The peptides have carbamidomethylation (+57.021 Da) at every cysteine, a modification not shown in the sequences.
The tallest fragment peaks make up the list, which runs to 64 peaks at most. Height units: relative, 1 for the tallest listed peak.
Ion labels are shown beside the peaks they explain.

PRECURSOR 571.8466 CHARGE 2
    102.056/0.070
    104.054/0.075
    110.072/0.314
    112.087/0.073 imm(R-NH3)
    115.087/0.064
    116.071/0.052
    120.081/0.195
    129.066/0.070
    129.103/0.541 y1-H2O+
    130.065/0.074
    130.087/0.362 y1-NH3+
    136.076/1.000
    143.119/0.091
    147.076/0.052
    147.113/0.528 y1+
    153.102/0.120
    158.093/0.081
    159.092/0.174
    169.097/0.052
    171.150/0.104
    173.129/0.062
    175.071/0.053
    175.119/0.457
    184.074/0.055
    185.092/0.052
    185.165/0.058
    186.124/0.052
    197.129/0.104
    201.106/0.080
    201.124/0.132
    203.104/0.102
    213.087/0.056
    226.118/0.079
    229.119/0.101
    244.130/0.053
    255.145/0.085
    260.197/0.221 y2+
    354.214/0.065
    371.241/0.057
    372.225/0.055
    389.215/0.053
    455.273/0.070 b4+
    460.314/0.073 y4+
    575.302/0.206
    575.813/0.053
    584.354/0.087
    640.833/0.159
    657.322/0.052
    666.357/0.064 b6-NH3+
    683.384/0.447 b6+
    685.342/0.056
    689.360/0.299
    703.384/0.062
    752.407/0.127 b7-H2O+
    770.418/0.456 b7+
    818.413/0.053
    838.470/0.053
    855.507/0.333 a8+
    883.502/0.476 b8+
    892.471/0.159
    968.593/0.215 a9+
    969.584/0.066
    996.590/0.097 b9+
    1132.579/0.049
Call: RQGLIDSLIK
P(correct): 99%
Precursor mass error: -2.9 ppm; Residues whose order the peaks leave open: R1-L4, I5-D6

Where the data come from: Biological source: Neurospora crassa. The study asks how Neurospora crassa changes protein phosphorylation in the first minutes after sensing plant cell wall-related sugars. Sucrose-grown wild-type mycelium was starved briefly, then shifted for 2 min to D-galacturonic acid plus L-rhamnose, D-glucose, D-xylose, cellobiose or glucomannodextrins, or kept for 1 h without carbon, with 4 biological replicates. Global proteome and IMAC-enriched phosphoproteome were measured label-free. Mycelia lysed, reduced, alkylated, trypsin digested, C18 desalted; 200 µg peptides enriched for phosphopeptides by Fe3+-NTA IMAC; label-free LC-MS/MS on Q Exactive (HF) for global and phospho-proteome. Protease used: trypsin.